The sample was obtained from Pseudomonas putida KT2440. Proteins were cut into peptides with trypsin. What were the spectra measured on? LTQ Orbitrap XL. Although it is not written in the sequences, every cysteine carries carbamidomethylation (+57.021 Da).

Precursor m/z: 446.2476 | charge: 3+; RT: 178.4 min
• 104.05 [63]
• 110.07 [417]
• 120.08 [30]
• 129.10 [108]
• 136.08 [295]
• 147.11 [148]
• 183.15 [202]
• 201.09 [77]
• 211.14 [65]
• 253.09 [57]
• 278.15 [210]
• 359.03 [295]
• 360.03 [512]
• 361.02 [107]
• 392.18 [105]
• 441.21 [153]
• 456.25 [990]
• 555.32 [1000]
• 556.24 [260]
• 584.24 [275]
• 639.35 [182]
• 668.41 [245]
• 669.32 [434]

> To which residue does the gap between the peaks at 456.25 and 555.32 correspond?
It works out to 99.07, which fits valine (V) (residue mass 99.07).

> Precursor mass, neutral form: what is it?
1335.721 Da [(m/z − 1.00728) × 3].

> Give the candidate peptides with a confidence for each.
{"ARLDVILDYMK": 0.99}

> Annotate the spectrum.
{"immonium M": 104.05, "y1-H2O": 129.10, "immonium Y": 136.08, "y1": 147.11, "y2": 278.15, "int. LDY": 392.18, "y3": 441.21, "b4": 456.25, "b5": 555.32, "y4": 556.24, "b6": 668.41, "y5": 669.32}

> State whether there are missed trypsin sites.
Missed cleavage count: 1; located after R2.

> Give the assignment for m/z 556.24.
m/z 556.24: y4, the last 4 residues (DYMK), charge 1+.

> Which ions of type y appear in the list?
y1, y2, y3, y4 and y5.

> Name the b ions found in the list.
b4, b5 and b6.